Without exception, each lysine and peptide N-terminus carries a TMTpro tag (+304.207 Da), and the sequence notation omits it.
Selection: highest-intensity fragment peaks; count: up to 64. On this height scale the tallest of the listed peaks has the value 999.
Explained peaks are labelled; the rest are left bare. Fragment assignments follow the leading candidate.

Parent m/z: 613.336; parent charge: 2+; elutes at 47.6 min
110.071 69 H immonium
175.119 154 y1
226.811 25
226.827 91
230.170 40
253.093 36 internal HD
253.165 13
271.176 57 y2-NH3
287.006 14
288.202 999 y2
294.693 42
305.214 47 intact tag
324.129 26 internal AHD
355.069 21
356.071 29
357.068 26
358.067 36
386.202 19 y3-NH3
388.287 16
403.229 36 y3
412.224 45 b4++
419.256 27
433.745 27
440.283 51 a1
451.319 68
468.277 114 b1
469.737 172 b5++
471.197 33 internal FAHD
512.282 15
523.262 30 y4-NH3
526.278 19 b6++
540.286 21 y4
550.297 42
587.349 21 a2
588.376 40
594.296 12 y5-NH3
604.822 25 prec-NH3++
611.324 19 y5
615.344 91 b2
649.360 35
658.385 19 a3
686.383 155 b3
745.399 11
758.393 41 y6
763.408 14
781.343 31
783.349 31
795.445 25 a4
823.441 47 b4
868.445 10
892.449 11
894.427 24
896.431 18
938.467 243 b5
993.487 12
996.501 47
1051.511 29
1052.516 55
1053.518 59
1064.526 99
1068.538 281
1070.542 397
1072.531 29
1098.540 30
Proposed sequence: YFAHDIR - 99%
Mods: only the fixed ones
Monoisotopic mass: 1224.6576 Da
Explained intensity: 59%
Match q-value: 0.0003
Measured neutral mass: 1224.657 Da

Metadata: The digest was prepared with trypsin. Spectra from Orbitrap Fusion Lumos.